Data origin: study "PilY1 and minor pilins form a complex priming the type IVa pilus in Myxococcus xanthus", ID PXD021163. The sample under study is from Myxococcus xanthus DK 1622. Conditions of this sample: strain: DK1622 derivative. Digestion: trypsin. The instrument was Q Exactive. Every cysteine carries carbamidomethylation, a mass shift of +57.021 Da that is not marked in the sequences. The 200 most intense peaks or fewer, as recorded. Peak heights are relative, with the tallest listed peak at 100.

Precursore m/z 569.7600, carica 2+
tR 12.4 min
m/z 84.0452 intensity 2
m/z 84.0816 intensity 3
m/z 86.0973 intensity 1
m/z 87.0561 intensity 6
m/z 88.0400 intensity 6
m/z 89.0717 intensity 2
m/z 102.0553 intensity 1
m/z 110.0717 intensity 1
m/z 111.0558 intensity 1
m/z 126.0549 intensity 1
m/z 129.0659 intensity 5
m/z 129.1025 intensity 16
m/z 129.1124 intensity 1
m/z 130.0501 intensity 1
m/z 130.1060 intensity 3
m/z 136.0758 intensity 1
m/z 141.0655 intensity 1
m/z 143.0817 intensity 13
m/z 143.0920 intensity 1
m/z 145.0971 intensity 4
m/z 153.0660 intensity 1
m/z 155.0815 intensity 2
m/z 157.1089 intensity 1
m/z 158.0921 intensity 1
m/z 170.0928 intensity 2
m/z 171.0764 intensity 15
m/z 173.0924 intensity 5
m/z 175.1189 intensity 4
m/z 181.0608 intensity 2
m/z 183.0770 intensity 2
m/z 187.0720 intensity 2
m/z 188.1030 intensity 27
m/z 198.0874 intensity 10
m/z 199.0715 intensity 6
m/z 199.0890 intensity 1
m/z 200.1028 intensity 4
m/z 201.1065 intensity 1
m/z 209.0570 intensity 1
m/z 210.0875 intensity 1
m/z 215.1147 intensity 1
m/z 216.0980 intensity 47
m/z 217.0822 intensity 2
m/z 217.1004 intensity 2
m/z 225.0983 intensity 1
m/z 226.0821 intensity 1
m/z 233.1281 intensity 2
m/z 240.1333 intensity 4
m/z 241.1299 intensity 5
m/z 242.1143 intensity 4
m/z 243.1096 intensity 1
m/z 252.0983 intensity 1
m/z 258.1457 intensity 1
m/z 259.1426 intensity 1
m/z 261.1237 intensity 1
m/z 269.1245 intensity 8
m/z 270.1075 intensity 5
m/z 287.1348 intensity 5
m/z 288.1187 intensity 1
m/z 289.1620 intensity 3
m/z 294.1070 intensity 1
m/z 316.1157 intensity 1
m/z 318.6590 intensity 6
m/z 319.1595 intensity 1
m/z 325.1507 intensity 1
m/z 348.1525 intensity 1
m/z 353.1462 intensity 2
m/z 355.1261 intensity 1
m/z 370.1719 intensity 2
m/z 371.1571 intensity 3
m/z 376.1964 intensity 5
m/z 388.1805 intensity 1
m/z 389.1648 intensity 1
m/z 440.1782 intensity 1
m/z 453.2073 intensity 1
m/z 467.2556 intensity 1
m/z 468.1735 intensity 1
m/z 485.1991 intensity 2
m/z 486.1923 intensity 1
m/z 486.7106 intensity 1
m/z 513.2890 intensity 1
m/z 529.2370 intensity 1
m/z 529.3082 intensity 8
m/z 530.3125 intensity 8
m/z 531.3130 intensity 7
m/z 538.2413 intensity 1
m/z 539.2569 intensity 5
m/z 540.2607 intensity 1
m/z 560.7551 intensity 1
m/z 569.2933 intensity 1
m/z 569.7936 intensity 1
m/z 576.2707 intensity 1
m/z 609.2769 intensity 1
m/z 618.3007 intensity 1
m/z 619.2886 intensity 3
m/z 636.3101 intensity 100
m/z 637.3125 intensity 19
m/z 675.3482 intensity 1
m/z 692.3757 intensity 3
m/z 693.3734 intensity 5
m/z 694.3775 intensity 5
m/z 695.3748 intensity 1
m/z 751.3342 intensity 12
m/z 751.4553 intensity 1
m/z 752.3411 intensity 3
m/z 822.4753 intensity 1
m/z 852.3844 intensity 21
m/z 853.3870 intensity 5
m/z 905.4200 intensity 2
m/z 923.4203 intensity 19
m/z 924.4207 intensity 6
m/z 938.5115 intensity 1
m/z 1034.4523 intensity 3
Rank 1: NTATDPYSGGR, firm
Formula: C46H71N15O19; Theoretical neutral mass: 1137.5051 Da; Precursor mass error: +0.3 ppm; Backbone bonds with an ion: 8 of 10; Protein: 2-oxoisovalerate dehydrogenase subunit alpha (MXAN_4564, Q1D3P1); Position in protein: 105-115; Organism: Myxococcus xanthus; Observed mass: 1137.505 Da
Ions assigned:
87.0561 → a1+
88.0400 → imm D
129.1124 → imm R
136.0758 → imm Y
145.0971 → TA-CO internal
155.0815 → TA-H2O internal
157.1089 → y1-H2O+
158.0921 → y1-NH3+
173.0924 → TA internal
175.1189 → y1+
188.1030 → a2+
198.0874 → b2-H2O+
199.0715 → b2-NH3+
199.0890 → b2-H2O+ M+1
215.1147 → y2-NH3+
216.0980 → b2+
217.0822 → TD internal
217.1004 → b2+ M+1
259.1426 → a3+
261.1237 → y5-H2O++
269.1245 → b3-H2O+
270.1075 → b3-NH3+
287.1348 → b3+
288.1187 → ATD internal
289.1620 → y3+
318.6590 → y6++
319.1595 → y6++ M+1
348.1525 → PYS internal
370.1719 → b4-H2O+
371.1571 → b4-NH3+
376.1964 → y4+
388.1805 → b4+
389.1648 → TATD internal
453.2073 → y9-H2O++
485.1991 → b5-H2O+
539.2569 → y5+
540.2607 → y5+ M+1
560.7551 → precursor-H2O++
618.3007 → y6-H2O+
619.2886 → y6-NH3+
636.3101 → y6+
637.3125 → y6+ M+1
751.3342 → y7+
752.3411 → y7+ M+1
852.3844 → y8+
853.3870 → y8+ M+1
923.4203 → y9+
924.4207 → y9+ M+1